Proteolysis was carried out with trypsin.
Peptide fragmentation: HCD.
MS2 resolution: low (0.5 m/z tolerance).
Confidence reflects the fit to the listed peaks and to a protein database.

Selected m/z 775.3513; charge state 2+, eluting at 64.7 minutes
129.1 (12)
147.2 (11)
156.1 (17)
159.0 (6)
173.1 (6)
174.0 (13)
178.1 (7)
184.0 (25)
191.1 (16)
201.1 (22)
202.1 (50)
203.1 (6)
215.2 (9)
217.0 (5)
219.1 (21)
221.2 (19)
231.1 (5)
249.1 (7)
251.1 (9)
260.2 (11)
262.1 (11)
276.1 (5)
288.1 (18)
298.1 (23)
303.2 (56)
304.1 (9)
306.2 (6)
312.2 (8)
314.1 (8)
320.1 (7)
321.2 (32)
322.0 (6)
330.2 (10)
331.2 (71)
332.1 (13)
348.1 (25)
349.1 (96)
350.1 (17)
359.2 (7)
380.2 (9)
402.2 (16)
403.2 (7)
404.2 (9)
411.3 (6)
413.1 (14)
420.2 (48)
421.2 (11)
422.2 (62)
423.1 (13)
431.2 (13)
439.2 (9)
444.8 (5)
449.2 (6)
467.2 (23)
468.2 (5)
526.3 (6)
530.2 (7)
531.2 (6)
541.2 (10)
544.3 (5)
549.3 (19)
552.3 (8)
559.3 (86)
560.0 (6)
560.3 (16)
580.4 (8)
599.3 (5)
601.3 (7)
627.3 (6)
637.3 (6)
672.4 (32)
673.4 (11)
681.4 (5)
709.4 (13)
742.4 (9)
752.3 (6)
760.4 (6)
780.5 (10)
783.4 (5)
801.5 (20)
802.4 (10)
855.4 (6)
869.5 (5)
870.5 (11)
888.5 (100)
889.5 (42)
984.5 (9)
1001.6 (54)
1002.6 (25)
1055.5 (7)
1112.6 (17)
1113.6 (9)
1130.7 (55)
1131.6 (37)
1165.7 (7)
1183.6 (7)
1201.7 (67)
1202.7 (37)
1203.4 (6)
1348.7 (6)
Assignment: (carb)-GTFAELSELHC(cam)DK
Reliability: 90%
Could also be: n/a
Molecular formula: C65H100N18O24S | Monoisotopic mass: 1548.6879 Da | Share of listed intensity explained: 66% | Bonds covered: 11 of 12
Fragment assignments: 888.5 = y7; 349.1 = b3; 559.3 = y4; 331.2 = b3-H2O; 1201.7 = y10; 422.2 = y3; 1130.7 = y9; 1001.6 = y8; 202.1 = b2; 420.2 = b4; 889.5 = y7 isotope; 1131.6 = y9 isotope; 1202.7 = y10 isotope; 672.4 = y5; 321.2 = a3; 184.0 = b2-H2O; 1002.6 = y8 isotope; 801.5 = y6; 549.3 = b5; 1112.6 = y9-H2O; 350.1 = b3 isotope; 402.2 = b4-H2O; 423.1 = y3 isotope; 174.0 = a2; 129.1 = y1-H2O; 870.5 = y7-H2O; 147.2 = y1; 421.2 = b4 isotope; 673.4 = y5 isotope; 262.1 = y2; 802.4 = y6 isotope; 541.2 = y4-H2O; 1113.6 = y9-H2O isotope; 404.2 = y3-H2O; 984.5 = y8-NH3; 601.3 = y10^2+; 1183.6 = y10-H2O; 1348.7 = y11; 444.8 = y7^2+; 783.4 = y6-H2O